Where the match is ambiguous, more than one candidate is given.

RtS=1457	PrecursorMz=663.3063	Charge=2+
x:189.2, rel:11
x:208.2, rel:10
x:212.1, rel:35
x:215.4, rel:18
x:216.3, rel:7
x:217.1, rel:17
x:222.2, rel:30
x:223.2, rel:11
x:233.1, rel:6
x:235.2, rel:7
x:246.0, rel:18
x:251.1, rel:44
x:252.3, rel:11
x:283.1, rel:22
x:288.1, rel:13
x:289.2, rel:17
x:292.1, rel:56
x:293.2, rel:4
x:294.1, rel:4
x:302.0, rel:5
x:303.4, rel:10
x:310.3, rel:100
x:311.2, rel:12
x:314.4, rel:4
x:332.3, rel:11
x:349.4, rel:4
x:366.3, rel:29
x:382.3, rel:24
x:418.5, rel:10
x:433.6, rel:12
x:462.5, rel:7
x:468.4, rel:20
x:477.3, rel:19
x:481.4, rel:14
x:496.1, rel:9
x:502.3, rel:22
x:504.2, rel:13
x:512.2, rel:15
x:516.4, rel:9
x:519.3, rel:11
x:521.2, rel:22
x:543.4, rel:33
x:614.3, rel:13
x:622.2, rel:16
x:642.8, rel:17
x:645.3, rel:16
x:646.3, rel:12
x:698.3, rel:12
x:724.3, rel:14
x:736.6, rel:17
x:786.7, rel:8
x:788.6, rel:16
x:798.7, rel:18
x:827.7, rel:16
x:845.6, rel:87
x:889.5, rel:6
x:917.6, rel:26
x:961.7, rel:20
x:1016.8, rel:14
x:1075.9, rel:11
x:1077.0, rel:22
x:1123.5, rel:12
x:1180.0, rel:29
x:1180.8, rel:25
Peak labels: y2 = 310.3; y6 = 788.6; y7 = 845.6; y9 = 1075.9; b2 = 251.1; b3 = 366.3; b4 = 481.4; b8 = 917.6; y2-H2O = 292.1; b2-H2O = 233.1; a8 = 889.5
Possible peptides: {"YSDDGEHLVYK": "probable, 95%"}
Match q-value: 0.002 | From protein: Disintegrin and metalloproteinase domain-containing protein 7 (Adam7, O35227) | Location: 147-157

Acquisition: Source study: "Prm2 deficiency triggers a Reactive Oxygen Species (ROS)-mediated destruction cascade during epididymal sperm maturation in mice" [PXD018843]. Organism: Mus musculus. Digestion was done with trypsin. Acquired on LTQ Orbitrap Elite with CID. Fragments were measured at unit resolution, so match them within 0.5 m/z.